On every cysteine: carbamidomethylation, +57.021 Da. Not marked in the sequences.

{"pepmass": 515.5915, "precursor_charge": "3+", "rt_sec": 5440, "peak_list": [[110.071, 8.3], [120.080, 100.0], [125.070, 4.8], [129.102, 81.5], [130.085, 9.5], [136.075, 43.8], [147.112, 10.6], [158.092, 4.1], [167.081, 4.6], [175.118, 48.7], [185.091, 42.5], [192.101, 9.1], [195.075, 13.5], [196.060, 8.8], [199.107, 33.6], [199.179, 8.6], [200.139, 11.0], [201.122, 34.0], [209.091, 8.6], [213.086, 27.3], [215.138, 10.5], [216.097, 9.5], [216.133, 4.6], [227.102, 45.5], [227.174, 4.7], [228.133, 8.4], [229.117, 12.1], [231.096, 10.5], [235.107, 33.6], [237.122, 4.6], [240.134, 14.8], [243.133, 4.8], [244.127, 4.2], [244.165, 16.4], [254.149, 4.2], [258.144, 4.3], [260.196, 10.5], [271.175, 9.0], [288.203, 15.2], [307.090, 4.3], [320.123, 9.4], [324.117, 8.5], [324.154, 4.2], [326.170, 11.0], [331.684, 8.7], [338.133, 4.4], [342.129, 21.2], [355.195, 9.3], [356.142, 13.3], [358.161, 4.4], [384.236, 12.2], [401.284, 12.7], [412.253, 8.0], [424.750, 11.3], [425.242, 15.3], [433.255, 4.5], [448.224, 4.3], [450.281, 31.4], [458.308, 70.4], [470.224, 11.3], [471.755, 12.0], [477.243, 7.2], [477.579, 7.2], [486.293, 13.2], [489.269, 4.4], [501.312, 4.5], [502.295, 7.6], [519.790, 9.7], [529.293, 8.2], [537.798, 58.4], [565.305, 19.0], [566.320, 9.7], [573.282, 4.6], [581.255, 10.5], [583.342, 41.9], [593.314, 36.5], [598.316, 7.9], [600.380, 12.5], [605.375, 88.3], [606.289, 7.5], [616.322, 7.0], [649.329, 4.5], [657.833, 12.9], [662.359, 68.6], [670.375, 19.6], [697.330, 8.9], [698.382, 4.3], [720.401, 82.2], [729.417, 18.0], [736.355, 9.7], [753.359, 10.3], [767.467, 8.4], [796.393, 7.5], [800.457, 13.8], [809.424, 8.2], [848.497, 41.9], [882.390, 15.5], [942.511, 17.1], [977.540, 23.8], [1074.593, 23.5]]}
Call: DPEEPEKDFGLLR (confident, 99%)
Modifications: none | Formula: C68H105N17O24 | Calculated mass: 1543.7518 Da | Explained intensity: 52% | Cleavages seen: 12 of 12 | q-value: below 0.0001 | Protein match: MRPS27 (MEDL_52576, A0A8S3UC83) | Position in protein: 309-321 | Organism: Mytilus edulis
Peak assignments: 120.080 [imm. F]; 158.092 [y1-NH3]; 175.118 [y1]; 185.091 [a2]; 195.075 [b2-H2O]; 199.107 [internal-PE-CO]; 199.179 [internal-LL-CO]; 209.091 [internal-PE-H2O]; 213.086 [b2]; 227.102 [internal-PE]; 227.174 [internal-LL]; 240.134 [internal-EK-H2O]; 244.127 [internal-KD]; 258.144 [internal-EK]; 271.175 [y2-NH3]; 288.203 [y2]; 320.123 [internal-DFG]; 324.117 [b3-H2O]; 338.133 [internal-PEE-H2O]; 342.129 [b3]; 355.195 [internal-PEK]; 356.142 [internal-PEE]; 401.284 [y3]; 424.750 [y7²⁺]; 458.308 [y4]; 470.224 [internal-PEKD]; 477.243 [y12³⁺]; 477.579 [y12³⁺ isotope]; 489.269 [y8²⁺]; 537.798 [y9²⁺]; 593.314 [y10-H2O²⁺]; 605.375 [y5]; 657.833 [y11-H2O²⁺]; 720.401 [y6]; 848.497 [y7]; 977.540 [y8]; 1074.593 [y9]
Probable co-eluting peptide: SKLEDYFPDFKR (3+), giving 216.133 [b2]; 450.281 [y3]; 565.305 [y4]; 573.282 [b5]; 662.359 [y5]; 809.424 [y6]

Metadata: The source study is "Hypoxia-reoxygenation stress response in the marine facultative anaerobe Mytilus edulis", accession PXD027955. Derived from Mytilus edulis. Conditions of this sample: material: digestive gland mitochondria; extract: phosphoprotein enrichment; treatment: hypoxia-reoxygenation (10 min anoxia, 15 min reoxygenation). Proteins were subjected to digestion with trypsin. Acquired on Q Exactive.